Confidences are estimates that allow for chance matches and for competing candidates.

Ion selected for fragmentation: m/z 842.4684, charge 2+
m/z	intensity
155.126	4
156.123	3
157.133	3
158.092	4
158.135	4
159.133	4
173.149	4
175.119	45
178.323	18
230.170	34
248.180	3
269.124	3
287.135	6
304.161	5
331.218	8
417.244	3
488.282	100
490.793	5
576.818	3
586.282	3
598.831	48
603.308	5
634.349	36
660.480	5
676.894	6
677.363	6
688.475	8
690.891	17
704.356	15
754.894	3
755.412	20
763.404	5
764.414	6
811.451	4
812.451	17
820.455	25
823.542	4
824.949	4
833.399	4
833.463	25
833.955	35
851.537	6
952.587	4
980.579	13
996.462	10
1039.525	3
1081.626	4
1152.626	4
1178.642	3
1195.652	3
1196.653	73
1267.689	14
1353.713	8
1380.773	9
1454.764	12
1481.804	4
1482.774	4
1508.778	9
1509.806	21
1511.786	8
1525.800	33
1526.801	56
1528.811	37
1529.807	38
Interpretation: [TMT6plex]-TK[TMT6plex]YETDAIQ[Deamidated]R (secure, 99%)
Molecular formula: C68[13C]8H124N16[15N]2O24
Precursor error: -1.3 ppm
Matched intensity: 64%
Bond coverage: 9 of 9
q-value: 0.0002
Precursor neutral mass: 1682.922 Da
Stretches of unproven order: none
Ion assignments: 158.092 -> y1-NH3 | 175.119 -> y1 | 230.170 -> tag ion | 287.135 -> y2-NH3 | 304.161 -> y2 | 331.218 -> b1 | 417.244 -> y3 | 488.282 -> y4 | 586.282 -> y5-NH3 | 598.831 -> b6^2+ | 603.308 -> y5 | 634.349 -> b7^2+ | 660.480 -> a2 | 677.363 -> y9^2+ | 688.475 -> b2 | 690.891 -> b8^2+ | 704.356 -> y6 | 755.412 -> b9^2+ | 823.542 -> a3 | 833.399 -> y7 | 833.463 -> parent-H2O^2+ | 833.955 -> parent-NH3^2+ | 851.537 -> b3 | 952.587 -> a4 | 980.579 -> b4 | 996.462 -> y8 | 1081.626 -> b5 | 1178.642 -> b6-H2O | 1196.653 -> b6 | 1267.689 -> b7 | 1353.713 -> y9 | 1380.773 -> b8 | 1509.806 -> b9

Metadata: Organism: Mus musculus. The sample: strain: C57BL/6J; material: quadriceps muscle; extract: TiO2 phosphopeptide enrichment (acetyl-lysine flow-through); sex: female; mixed groups: young, aged, aged + Corylin, pooled reference. The proteins underwent trypsin digestion. For these measurements the instrument was Orbitrap Fusion Lumos.